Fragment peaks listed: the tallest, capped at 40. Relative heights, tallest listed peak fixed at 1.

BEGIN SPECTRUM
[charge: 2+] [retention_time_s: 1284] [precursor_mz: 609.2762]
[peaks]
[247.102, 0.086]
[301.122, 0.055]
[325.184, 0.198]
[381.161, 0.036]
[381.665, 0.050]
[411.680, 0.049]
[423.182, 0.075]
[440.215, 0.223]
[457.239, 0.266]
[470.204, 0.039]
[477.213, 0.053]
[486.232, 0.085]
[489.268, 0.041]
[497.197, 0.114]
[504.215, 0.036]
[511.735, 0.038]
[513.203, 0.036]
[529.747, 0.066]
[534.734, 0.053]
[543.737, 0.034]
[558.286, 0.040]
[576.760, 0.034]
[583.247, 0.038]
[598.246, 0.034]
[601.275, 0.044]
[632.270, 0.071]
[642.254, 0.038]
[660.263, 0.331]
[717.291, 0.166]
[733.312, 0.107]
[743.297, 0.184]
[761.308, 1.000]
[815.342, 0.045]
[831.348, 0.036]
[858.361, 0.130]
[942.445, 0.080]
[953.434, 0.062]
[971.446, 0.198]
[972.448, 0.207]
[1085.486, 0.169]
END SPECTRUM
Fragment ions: 761.308 is b6; 660.263 is b5; 457.239 is y4; 440.215 is y4-NH3; 972.448 is b8 M+1; 971.446 is b8; 325.184 is PLN internal; 743.297 is b6-H2O; 1085.486 is b9; 858.361 is b7; 497.197 is b4; 733.312 is a6; 247.102 is y2; 486.232 is b8 2+; 632.270 is a5; 953.434 is b8-H2O; 534.734 is b9-NH3 2+; 558.286 is y5; 642.254 is b5-H2O; 381.161 is b6 2+
Match: TEEHYTPLNN
ID confidence: confident, 99%
Competing matches: none
Mods: none
Precursor error: +1.5 ppm
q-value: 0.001
Species: Caulobacter vibrioides
Measured neutral mass: 1216.538 Da
Cleavage: one end was not made by the enzyme
Order not fixed by the main ion series: T1-H4

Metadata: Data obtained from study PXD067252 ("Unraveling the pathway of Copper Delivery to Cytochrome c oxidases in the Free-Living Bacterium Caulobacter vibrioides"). organism=Caulobacter vibrioides NA1000. Sample details: strain: NA1000; material: whole cells. Enzymatic digestion was performed using trypsin. MS used: timsTOF Pro.